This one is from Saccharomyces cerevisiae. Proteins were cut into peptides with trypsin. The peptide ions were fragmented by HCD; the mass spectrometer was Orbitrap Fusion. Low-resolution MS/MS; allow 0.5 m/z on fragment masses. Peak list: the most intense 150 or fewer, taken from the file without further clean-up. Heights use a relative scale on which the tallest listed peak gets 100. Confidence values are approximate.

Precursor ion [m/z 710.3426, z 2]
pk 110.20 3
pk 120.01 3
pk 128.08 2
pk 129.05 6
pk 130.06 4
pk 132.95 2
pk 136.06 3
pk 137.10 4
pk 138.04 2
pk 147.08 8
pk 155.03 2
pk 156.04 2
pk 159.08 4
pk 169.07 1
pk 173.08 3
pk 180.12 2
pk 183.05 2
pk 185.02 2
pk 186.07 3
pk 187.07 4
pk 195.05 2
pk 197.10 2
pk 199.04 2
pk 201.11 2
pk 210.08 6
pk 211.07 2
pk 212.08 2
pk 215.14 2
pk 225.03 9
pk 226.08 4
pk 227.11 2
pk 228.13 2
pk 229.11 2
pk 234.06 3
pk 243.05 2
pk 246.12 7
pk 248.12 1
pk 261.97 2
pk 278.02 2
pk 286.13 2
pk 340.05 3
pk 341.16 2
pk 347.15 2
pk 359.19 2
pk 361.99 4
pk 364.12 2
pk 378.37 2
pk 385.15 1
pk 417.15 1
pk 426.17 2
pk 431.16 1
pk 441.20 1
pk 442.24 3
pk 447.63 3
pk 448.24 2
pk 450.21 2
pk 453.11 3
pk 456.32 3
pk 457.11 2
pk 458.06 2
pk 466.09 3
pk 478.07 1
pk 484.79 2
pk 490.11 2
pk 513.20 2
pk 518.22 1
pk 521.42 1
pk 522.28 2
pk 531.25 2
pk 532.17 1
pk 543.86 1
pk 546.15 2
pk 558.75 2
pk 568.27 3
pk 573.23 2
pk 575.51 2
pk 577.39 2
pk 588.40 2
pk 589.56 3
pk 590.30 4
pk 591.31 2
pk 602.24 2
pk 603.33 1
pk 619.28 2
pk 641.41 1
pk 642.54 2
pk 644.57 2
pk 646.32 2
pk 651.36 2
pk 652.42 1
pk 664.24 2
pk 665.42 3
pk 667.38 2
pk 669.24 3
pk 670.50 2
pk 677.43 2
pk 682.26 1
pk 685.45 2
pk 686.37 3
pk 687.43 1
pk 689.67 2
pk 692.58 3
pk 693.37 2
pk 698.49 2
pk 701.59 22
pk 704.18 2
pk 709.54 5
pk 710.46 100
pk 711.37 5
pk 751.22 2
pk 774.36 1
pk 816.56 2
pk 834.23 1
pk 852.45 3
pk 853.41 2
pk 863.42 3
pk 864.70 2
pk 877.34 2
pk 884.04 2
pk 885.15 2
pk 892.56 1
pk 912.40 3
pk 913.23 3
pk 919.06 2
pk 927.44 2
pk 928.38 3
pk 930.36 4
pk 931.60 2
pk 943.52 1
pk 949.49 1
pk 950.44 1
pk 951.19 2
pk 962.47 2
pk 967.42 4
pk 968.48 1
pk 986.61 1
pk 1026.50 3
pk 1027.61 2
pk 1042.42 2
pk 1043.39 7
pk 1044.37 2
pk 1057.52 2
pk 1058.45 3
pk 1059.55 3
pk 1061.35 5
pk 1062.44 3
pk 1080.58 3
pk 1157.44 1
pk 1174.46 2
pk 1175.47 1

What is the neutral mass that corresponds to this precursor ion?
The neutral mass is 1418.671 Da, from (m/z − 1.00728) × 2.

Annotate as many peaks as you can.
- 701.59: precursor-18^2
- 225.03: b2
- 147.08: y1
- 246.12: y2
- 1043.39: b10-18
- 129.05: y1-18
- 1061.35: b10
- 930.36: b9
- 967.42: y9
- 852.45: y8
- 1080.58: y10
- 340.05: b3
- 568.27: b5
- 453.11: b4
- 669.24: b6
- 1044.37: b10-18+i
- 1174.46: b11
- 228.13: y2-18
- 664.24: y6
- 359.19: y3
- 853.41: y8+i
- 197.10: a2
- 577.39: y5
- 646.32: y6-18
- 950.44: y9-17
- 1175.47: b11+i
- 949.49: y9-18
- 968.48: y9+i

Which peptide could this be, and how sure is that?
HSDLDTSSSMIVK
Est. probability: 0.99